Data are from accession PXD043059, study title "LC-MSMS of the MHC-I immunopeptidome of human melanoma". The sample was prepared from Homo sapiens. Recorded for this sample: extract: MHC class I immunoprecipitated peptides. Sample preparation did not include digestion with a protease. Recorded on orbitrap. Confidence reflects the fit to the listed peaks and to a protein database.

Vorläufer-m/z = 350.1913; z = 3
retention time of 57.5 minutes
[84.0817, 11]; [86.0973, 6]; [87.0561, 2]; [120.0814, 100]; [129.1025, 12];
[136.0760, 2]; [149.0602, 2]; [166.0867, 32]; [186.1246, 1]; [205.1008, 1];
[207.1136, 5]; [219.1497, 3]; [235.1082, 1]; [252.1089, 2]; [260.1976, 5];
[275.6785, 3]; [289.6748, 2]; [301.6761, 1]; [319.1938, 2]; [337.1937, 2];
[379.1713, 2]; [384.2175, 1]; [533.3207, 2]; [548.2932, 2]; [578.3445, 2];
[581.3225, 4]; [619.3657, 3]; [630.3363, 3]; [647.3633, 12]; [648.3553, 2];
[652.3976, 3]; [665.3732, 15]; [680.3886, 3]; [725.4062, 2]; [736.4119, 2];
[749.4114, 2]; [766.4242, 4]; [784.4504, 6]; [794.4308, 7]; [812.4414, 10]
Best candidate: KVHNVSFAF
Probability: 99%
Chemical formula: C50H73N13O12; Calculated mass: 1047.5502 Da; Mass error: +1.8 ppm; Matched intensity: 74%; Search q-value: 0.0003; Species: Homo sapiens; Precursor neutral mass: 1047.552 Da
Peak identities: 120.0814: imm. F; 166.0867: y1; 665.3732: b6; 647.3633: b6-H2O; 84.0817: imm. K-NH3; 812.4414: b7; 794.4308: b7-H2O; 784.4504: a7; 207.1136: SF-CO internal; 87.0561: imm. N; 289.6748: b5(2+); 252.1089: HN internal; 648.3553: b6-NH3; 578.3445: b5; 235.1082: SF internal